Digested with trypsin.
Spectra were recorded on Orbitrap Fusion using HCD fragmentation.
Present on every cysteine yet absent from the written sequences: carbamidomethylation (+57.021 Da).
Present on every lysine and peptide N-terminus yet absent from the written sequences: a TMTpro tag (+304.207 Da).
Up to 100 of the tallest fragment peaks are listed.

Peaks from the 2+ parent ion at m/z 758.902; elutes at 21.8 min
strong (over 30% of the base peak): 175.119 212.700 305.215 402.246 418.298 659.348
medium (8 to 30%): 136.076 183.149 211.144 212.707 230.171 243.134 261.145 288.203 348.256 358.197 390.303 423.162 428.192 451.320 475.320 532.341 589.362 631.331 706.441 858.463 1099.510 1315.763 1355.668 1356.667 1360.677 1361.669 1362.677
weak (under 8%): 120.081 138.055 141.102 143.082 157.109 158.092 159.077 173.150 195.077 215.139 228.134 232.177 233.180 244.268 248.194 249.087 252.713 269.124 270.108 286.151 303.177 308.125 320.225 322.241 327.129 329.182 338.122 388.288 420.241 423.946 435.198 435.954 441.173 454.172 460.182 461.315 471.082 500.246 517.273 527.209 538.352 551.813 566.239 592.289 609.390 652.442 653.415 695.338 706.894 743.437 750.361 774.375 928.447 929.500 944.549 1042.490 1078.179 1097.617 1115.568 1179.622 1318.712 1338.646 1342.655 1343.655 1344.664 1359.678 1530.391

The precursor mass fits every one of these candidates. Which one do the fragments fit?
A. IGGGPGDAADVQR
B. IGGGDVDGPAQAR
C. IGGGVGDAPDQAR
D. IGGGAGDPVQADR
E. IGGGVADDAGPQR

Option A, IGGGPGDAADVQR. Per candidate, the matched b and y ions number 17 for A, 8 for B, 8 for C, 9 for D and 9 for E.

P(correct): 99%
Peak labels: 157.11 -> y1-H2O; 158.09 -> y1-NH3; 175.12 -> y1; 269.12 -> internal GGGP; 270.11 -> internal PGD; 286.15 -> y2-NH3; 303.18 -> y2; 305.22 -> whole tag; 327.13 -> internal GPGD; 390.30 -> a1; 402.25 -> y3; 418.30 -> b1; 475.32 -> b2; 500.25 -> y4-NH3; 517.27 -> y4; 527.21 -> internal PGDAAD; 532.34 -> b3; 589.36 -> b4; 659.35 -> y6; 743.44 -> b6; 774.38 -> y7; 858.46 -> b7; 928.45 -> y9; 929.50 -> b8; 1042.49 -> y11; 1099.51 -> y12; 1115.57 -> b10